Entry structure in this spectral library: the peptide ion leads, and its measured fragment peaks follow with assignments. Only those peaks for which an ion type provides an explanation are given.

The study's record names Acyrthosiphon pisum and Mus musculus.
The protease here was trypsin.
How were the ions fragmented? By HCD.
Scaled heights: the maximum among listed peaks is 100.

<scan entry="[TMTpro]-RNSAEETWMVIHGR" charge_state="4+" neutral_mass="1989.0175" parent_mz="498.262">
<mz>159.09 546.78 482.28 581.35 369.20 639.82 496.26 110.07 712.39 175.12 537.78 232.14 185.10 1092.56 705.34 431.74 352.17 251.15 630.82 991.52 1074.55 195.09 1064.57 241.65 1278.64 465.26 898.47 158.09 564.32 754.88 305.21 350.22 112.09</mz>
<intensity>100 66 47 44 43 41 38 33 26 22 20 18 18 17 15 14 12 7 7 7 6 6 6 5 5 4 4 4 3 3 3 3 3</intensity>
<ion>"imm. W" "b7++" "y4" "y5" "y3" "b8++" "b6++" "imm. H" "y6" "y1" "b7-H2O++" "y2" "y3++" "b7" "b9++" "b5++" "y3-NH3" "int IH" "b8-H2O++" "b6" "b7-H2O" "int HG" "a7" "y4++" "b8" "y4-NH3" "y7" "y1-NH3" "y5-NH3" "b10++" "intact tag" "int VIH" "imm. R-NH3"</ion>
</scan>
How sure: 99%

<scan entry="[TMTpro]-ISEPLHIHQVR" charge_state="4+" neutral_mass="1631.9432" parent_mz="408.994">
<mz>539.30 110.07 652.39 418.30 395.23 487.32 789.45 305.21 505.33 251.15 223.16 390.30 500.30 175.12 402.25 183.15 348.20 451.77 634.37 189.09 902.53 270.16 199.07 217.08 555.81 333.87 522.28 274.19 266.12 606.38 635.36 326.70 999.59 477.34 385.22 158.09 211.14 364.23 772.42 379.21 616.37</mz>
<intensity>100 89 85 66 60 50 44 44 42 34 30 28 25 23 22 22 18 18 14 12 11 11 9 9 9 8 8 7 6 5 5 5 5 4 4 4 4 4 4 3 3</intensity>
<ion>"y4" "imm. H" "y5" "b1" "y6++" "b2-H2O" "y6" "intact tag" "b2" "int LH" "int LH-CO" "a1" "y8++" "y1" "y3" "int PL-CO" "int PLH" "y7++" "b3" "int SE-CO" "y7" "y4++" "int SE-H2O" "int SE" "y9-H2O++" "y8+++" "y4-NH3" "y2" "int HQ" "a3" "y5-NH3" "y5++" "y8" "a2" "y3-NH3" "y1-NH3" "int PL" "int LHI" "y6-NH3" "int IHQ" "b8++"</ion>
</scan>
How sure: 99%

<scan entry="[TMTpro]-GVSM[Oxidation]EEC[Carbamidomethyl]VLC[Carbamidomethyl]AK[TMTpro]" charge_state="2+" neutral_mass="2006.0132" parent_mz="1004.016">
<mz>972.02 682.39 795.47 451.32 522.36 461.30 1148.56 1261.64 362.24 1049.49 1054.57 305.21 548.34 1212.56 889.46 433.31 1113.49 1325.64 1421.67 1482.72 760.42 1183.61 894.54 953.46 1312.66 1492.71</mz>
<intensity>100 27 23 21 15 13 13 12 11 10 9 8 8 8 8 7 7 7 7 7 6 6 6 5 5 4</intensity>
<ion>"precursor-CH4SO++" "y3" "y4" "y1" "y2" "b2" "b8-CH4SO" "b9-CH4SO" "b1" "b7-CH4SO" "y6" "intact tag" "b3" "b8" "b6-CH4SO" "a2" "b7" "b9" "b10-CH4SO" "y10-CH4SO" "b5-CH4SO" "y7" "y5" "b6" "y8" "b11-CH4SO"</ion>
</scan>
How sure: 99%

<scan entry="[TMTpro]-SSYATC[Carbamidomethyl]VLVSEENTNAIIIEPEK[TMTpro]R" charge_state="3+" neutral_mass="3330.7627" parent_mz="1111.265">
<mz>833.52 1188.73 1073.52 1186.61 1075.64 974.46 1285.68 713.38 962.56 814.43 1301.81 642.34 1105.92 607.42 1372.85 417.26 1486.89 175.12 392.25 816.49 479.28 1105.59 594.87 796.42 946.46 1045.53 614.35 1024.05 305.21 304.21 1372.71 651.41 216.10 956.45 538.32 851.49 686.93 945.54 1701.98 944.55 1171.71 1501.76</mz>
<intensity>100 88 86 79 67 65 64 55 54 43 39 36 33 27 25 24 22 20 18 16 15 13 13 12 11 10 10 10 10 10 9 9 9 8 8 8 7 7 7 7 7 7</intensity>
<ion>"y4" "y7" "b7" "b8" "y6" "b6" "b9" "b4" "y5" "b5" "y8" "b3" "precursor-NH3+++ 13C" "y2" "y9" "y4++" "y10" "y1" "b1" "y4-NH3" "b2" "precursor-NH3+++" "y7++" "b5-H2O" "a6" "a7" "a3" "y15++" "intact tag" "y2++" "b10" "y8++" "int NT" "b6-H2O" "y6++" "y12++" "y9++" "y5-NH3" "y12" "y5-H2O" "y7-NH3" "b11"</ion>
</scan>
How sure: 99%